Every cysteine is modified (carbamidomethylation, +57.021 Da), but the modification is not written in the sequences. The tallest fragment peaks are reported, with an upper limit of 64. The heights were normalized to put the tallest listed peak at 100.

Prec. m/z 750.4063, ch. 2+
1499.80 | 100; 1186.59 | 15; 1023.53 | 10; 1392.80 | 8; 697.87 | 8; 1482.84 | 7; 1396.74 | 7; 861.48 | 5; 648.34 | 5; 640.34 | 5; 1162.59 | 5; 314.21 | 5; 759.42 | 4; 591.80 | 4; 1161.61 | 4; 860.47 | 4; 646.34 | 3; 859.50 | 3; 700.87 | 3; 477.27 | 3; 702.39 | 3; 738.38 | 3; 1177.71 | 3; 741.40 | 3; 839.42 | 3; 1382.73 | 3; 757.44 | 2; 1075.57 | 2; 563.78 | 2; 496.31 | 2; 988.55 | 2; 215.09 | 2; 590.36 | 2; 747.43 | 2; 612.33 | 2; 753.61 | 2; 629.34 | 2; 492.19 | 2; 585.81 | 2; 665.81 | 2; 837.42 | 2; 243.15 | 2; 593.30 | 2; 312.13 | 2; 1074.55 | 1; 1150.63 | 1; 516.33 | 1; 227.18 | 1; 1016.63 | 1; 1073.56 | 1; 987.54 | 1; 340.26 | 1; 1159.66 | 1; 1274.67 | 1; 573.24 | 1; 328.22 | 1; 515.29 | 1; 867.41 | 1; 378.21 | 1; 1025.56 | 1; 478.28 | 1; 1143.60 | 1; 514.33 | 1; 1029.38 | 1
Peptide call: VK[+86.0368]YYTLEEIQK
Posterior probability: 90%
Mods: hydroxyisobutyrylation on K2
Precursor error: +4.1 ppm
Species: Mus musculus
Specificity: one end was not made by the enzyme
Order not fixed by the main ion series: E7-K11
Fragment ions:
ion	m/z
b2	314.21
b3	477.27
b4	640.34
y5	646.34
y10²⁺	700.87
precursor-H2O²⁺	741.40
y6	759.42
b6-NH3	837.42
y7	860.47
y8	1023.53
y9	1186.59
y10-H2O	1382.73
precursor	1499.80

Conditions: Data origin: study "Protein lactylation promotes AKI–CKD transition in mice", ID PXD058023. Sample species: Mus musculus. The sample: material: kidney. The proteins were cleaved with trypsin. Spectrometer: timsTOF Pro. Fragments with a clear isotope pattern were recalculated as singly charged ions.